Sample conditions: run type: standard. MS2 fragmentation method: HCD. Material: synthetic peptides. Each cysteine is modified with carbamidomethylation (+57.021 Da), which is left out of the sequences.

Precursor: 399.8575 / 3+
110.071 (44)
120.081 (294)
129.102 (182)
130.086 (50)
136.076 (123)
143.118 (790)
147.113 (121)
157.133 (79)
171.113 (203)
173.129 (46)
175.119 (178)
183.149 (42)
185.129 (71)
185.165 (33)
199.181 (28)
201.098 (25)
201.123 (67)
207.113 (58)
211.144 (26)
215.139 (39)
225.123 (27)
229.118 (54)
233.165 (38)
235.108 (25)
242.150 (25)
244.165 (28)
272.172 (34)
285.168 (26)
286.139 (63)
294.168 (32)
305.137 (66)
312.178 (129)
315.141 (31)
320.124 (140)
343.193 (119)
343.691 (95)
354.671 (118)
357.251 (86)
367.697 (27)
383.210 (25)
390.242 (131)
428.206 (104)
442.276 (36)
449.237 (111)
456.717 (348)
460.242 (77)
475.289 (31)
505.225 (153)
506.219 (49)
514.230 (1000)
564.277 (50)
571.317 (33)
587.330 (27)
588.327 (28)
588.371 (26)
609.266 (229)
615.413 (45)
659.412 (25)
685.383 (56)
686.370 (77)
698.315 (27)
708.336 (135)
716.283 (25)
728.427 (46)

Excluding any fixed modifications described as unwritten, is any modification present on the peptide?
Nope.

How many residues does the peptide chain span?
10 residues in total.

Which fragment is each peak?
175.119 y1, 312.178 y2, 449.237 y3, 225.123 y3(2+), 609.266 y4, 305.137 y4(2+), 708.336 y5, 354.671 y5(2+), 428.206 y6(2+), 456.717 y7(2+), 514.230 y8(2+), 171.113 b2, 286.139 b3, 294.168 y2-H2O, 505.225 y8-H2O(2+), 143.118 a2, 201.123 int LD-CO, 229.118 int LD, 320.124 int DGF, 110.071 immonium H, 120.081 immonium F

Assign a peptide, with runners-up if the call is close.
GLDGFVCHHR - near certain

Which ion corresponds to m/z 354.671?
m/z 354.671 represents y5(2+), namely the last 5 residues (VCHHR), charge 2+.